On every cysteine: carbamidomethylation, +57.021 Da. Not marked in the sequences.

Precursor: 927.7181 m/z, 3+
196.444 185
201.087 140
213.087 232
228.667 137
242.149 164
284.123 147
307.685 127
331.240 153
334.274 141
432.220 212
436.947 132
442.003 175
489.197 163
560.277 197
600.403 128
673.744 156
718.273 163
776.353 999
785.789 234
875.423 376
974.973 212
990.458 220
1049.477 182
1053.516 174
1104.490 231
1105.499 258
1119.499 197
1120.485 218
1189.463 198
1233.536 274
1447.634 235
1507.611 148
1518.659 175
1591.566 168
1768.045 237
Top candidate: VAAEGDDWETDPDFENDVSEQEQR, probable, 90%
Molecular formula: C115H165N31O50
Mass error: +0.1 ppm
Bond coverage: 8 of 23
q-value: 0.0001
From protein: Hematopoietic cell-specific Lyn substrate 1 (hcls1, A0A671W328)
Location: 14-37
Species: Sparus aurata
Residues whose order the peaks leave open: V1-A3, E4-D11, P12-F14, N16-D17, S19-E20, E22-R24
Fragment matches:
196.444 185 unassigned
201.087 140 unassigned
213.087 232 unassigned
228.667 137 unassigned
242.149 164 b3
284.123 147 unassigned
307.685 127 unassigned
331.240 153 unassigned
334.274 141 unassigned
432.220 212 y3
436.947 132 unassigned
442.003 175 unassigned
489.197 163 internal-PDFE
560.277 197 y4
600.403 128 unassigned
673.744 156 unassigned
718.273 163 unassigned
776.353 999 y6
785.789 234 unassigned
875.423 376 y7
974.973 212 unassigned
990.458 220 unassigned
1049.477 182 unassigned
1053.516 174 unassigned
1104.490 231 y9
1105.499 258 y9 iso1
1119.499 197 unassigned
1120.485 218 unassigned
1189.463 198 b11
1233.536 274 y10
1447.634 235 unassigned
1507.611 148 unassigned
1518.659 175 unassigned
1591.566 168 unassigned
1768.045 237 unassigned

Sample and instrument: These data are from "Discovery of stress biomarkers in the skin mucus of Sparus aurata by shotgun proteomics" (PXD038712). Derived from Sparus aurata. Experimental condition: material: skin mucus; treatment: hypoxia. The sample was digested using trypsin. Run on Q Exactive.